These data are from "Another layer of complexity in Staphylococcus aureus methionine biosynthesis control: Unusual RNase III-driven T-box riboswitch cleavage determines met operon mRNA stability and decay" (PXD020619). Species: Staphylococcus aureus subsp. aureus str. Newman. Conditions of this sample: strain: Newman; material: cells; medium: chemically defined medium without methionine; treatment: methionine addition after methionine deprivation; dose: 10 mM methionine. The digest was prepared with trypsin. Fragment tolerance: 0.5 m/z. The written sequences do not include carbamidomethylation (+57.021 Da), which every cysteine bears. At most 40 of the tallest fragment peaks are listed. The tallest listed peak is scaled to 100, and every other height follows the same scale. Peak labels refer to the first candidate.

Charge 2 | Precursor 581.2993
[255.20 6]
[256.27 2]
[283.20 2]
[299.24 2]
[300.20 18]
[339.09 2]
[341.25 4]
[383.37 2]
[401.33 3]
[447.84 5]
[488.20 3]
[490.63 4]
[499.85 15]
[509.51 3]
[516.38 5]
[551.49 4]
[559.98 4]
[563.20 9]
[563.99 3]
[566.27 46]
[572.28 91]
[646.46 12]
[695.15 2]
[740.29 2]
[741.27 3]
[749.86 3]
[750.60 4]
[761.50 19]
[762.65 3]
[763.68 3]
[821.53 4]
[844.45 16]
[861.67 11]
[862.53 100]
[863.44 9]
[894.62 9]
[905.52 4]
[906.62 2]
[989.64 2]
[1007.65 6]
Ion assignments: {"y7+": 862.53, "parent-H2O++": 572.28, "y6+": 761.50, "b2+": 300.20, "y7-H2O+": 844.45, "y8++": 499.85, "y5+": 646.46, "y7+ isotope": 863.44, "b8+": 1007.65, "b4+": 516.38, "b7+": 821.53, "y2+": 341.25, "b3+": 401.33, "y6+ isotope": 762.65, "b8-H2O+": 989.64, "b2-NH3+": 283.20, "b3-H2O+": 383.37}
Proposed sequence: YK(+8)TDASFWK(+8)
Est. probability: 0.99
Modifications: a heavy SILAC label on K2 and a heavy SILAC label on K9
Share of listed intensity explained: 69%
Cleavages seen: 6 of 8
Measured neutral mass: 1160.584 Da
Residues whose order the peaks leave open: A5-F7